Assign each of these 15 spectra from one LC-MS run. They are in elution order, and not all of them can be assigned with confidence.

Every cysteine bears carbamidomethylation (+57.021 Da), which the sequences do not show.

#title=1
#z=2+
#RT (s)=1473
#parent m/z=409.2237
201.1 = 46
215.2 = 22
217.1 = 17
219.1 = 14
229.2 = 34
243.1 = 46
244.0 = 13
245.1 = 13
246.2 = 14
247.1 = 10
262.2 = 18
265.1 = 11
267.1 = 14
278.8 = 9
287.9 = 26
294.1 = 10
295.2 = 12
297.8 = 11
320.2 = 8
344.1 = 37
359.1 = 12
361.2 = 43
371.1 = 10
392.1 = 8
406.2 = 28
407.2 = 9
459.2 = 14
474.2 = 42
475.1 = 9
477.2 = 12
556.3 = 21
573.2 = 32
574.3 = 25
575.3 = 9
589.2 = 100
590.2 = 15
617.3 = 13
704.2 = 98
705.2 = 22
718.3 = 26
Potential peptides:
1. LDDIVSR (confidence 0.85)
2. anything else (confidence 0.15)
Bond coverage: 5 of 6
Protein's organism: Bacillus subtilis
Residues whose order the peaks leave open: S6-R7
Assignments: 589.2 = y5, 704.2 = y6, 201.1 = a2, 361.2 = y3, 474.2 = y4, 344.1 = b3, 229.2 = b2, 705.2 = y6 isotope, 556.3 = b5, 262.2 = y2, 590.2 = y5 isotope, 245.1 = y2-NH3, 295.2 = y5++, 475.1 = y4 isotope

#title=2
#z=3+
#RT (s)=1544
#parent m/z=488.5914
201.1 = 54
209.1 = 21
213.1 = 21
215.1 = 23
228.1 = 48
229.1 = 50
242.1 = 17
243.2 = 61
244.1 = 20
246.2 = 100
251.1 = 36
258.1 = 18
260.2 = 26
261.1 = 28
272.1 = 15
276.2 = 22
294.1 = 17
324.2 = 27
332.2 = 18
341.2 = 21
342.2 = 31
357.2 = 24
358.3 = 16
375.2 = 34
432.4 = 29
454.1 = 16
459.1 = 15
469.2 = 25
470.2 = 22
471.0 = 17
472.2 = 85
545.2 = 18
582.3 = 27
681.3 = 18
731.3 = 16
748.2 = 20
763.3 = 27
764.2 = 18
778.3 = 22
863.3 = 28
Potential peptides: unassigned

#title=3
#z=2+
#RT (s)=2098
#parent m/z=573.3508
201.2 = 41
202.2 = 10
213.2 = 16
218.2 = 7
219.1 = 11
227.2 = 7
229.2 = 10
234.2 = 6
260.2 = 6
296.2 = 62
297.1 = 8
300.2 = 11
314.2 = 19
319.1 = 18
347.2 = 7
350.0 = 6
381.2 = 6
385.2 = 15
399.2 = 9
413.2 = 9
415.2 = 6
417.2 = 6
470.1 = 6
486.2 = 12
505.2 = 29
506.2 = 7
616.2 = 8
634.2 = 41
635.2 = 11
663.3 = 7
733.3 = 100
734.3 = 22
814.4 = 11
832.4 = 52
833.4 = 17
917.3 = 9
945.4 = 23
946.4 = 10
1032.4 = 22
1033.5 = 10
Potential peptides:
1. AFITVKPEIK (confidence 0.50)
2. anything else (confidence 0.50)
Assignments: 201.2 = b2-H2O, 314.2 = b3-H2O, 486.2 = y4, 814.4 = y7, 219.1 = b2, 260.2 = y2, 415.2 = b4-H2O

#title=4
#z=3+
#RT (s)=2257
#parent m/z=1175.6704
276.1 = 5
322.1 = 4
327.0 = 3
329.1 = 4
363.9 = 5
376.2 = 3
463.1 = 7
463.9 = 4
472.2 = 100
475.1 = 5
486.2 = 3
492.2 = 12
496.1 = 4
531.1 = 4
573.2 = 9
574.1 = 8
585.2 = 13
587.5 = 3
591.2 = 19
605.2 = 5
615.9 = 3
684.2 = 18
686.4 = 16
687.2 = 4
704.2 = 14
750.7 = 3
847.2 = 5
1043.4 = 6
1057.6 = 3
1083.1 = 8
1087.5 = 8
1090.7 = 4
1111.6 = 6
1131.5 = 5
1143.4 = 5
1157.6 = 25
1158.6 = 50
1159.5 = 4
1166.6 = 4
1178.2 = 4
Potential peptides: unidentified

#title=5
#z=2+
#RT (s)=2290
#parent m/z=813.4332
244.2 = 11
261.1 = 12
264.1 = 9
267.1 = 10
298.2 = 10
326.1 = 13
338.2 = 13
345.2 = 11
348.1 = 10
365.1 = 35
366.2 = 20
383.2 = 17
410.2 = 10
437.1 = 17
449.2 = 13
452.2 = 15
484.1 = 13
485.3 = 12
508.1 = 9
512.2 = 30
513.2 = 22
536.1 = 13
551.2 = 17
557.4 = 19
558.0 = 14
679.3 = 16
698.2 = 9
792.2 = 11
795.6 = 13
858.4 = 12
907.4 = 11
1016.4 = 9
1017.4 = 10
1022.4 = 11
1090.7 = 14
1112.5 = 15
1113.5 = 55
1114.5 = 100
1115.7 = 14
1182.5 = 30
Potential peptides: unknown

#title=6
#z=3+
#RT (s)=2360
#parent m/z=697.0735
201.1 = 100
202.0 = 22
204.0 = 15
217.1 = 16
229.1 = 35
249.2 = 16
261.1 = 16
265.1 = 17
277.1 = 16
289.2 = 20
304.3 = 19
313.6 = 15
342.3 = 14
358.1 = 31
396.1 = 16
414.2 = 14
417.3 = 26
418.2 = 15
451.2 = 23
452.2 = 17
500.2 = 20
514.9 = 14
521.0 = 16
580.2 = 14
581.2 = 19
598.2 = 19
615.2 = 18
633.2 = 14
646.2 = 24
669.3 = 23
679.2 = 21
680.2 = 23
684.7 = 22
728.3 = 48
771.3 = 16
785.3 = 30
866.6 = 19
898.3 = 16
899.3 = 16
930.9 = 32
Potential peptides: unknown

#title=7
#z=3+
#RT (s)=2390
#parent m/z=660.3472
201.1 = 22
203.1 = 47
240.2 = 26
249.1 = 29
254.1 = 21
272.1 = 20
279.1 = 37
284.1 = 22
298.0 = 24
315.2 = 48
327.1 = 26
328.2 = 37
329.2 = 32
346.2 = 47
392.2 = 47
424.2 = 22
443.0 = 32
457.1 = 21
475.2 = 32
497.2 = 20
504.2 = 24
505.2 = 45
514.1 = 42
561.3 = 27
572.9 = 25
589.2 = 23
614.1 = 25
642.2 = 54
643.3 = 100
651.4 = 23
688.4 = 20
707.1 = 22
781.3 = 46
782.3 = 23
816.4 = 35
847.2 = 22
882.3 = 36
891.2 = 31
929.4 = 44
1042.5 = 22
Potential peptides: no confident match

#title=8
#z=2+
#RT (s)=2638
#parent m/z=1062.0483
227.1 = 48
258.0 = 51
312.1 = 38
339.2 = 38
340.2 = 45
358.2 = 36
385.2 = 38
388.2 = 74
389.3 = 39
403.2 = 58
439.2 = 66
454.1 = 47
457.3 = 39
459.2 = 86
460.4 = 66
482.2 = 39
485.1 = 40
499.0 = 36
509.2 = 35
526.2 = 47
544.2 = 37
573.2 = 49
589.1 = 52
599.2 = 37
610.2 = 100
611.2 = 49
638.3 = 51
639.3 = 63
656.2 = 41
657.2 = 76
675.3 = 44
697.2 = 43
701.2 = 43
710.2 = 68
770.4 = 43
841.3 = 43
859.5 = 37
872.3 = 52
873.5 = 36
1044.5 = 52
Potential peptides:
1. VAVDNQSVPEIVYVSTSSTK (confidence 0.70)
2. anything else (confidence 0.30)
Assignments: 610.2 = y6, 872.3 = y8, 611.2 = y6 isotope, 482.2 = b5-NH3, 385.2 = b4

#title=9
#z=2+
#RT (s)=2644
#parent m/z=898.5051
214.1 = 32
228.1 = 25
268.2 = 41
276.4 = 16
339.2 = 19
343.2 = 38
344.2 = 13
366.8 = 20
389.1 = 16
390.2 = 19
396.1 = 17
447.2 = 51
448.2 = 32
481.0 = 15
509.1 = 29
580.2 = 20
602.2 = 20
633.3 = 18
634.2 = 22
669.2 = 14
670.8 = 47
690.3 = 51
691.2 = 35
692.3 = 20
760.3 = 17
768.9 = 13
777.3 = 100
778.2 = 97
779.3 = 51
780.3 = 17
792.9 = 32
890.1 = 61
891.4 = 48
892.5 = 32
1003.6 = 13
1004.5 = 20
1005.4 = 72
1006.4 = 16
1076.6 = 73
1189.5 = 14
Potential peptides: unknown

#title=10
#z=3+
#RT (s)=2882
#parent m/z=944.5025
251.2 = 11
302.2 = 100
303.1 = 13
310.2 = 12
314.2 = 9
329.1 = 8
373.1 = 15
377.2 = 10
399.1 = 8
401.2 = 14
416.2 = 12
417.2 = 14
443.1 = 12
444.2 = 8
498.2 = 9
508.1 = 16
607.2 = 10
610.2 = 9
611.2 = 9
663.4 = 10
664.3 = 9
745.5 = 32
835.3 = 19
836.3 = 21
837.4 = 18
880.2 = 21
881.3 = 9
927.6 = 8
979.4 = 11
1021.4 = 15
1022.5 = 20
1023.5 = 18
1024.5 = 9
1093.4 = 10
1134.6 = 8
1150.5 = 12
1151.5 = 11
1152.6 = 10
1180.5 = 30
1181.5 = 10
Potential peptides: no reliable match

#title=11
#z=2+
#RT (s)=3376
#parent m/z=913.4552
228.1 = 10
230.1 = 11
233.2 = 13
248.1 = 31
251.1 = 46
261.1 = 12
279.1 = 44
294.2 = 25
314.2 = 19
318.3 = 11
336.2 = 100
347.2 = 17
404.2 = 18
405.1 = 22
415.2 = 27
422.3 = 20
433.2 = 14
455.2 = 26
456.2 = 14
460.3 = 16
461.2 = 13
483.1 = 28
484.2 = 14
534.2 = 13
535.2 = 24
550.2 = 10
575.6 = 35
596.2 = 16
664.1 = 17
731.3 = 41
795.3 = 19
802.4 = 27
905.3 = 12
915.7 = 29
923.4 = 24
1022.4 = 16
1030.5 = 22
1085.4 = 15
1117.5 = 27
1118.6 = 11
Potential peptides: unknown

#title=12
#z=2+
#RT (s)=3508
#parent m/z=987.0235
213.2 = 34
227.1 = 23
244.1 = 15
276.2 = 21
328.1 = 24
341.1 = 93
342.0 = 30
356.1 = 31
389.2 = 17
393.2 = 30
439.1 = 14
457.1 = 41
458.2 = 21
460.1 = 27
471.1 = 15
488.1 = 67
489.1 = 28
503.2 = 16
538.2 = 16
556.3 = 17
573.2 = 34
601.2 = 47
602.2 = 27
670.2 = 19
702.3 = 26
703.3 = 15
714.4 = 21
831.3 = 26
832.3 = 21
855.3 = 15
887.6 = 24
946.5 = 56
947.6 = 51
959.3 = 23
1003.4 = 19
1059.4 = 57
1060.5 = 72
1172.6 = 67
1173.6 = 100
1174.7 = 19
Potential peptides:
1. SIPDQFIIIDEAQNLTR (confidence 0.98)
Bond coverage: 8 of 16
Protein's organism: Bacillus subtilis
Residues whose order the peaks leave open: S1-I7, A12-Q13, T16-R17
Assignments: 1172.6 = y10, 1059.4 = y9, 946.5 = y8, 831.3 = y7, 702.3 = y6, 276.2 = y2, 670.2 = b6-H2O, 389.2 = y3, 503.2 = y4, 703.3 = y6 isotope

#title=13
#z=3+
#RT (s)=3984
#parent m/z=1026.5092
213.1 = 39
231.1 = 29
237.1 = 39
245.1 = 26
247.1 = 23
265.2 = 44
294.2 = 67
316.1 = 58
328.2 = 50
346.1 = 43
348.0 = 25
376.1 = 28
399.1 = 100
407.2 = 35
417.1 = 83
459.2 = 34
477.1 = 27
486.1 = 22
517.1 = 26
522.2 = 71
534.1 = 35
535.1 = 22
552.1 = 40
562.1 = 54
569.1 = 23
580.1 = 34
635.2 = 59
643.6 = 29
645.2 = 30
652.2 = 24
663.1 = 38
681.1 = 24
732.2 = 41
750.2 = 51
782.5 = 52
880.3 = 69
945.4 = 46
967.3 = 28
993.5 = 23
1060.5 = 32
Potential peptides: no confident match

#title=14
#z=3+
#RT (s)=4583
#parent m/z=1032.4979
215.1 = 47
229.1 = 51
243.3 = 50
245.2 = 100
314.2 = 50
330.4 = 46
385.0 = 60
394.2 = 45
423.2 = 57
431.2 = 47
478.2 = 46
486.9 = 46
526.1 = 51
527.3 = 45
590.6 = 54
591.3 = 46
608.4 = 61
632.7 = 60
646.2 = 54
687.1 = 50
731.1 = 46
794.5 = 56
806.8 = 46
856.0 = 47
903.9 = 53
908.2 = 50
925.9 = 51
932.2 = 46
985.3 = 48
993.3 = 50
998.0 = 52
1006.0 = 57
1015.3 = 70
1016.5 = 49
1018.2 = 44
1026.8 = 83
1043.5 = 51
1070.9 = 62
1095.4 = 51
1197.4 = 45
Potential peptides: unknown

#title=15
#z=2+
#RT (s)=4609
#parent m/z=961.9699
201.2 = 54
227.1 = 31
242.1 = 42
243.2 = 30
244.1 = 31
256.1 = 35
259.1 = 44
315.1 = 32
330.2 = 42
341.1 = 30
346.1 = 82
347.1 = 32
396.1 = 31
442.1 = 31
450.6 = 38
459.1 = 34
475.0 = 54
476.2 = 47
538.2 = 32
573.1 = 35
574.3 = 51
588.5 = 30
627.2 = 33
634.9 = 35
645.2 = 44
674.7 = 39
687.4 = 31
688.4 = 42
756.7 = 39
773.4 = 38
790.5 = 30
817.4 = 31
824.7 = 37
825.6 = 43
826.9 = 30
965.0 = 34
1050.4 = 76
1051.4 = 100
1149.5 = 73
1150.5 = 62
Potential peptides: no confident match

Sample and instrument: Species sampled: Bacillus subtilis subsp. subtilis NCIB 3610 = ATCC 6051 = DSM 10. Experimental condition: strain: NCIB 3610; material: pellicle biofilm cells; time: 32 h. The enzyme used for digestion was trypsin. Fragmented using HCD. MS2 resolution: low (0.5 m/z tolerance).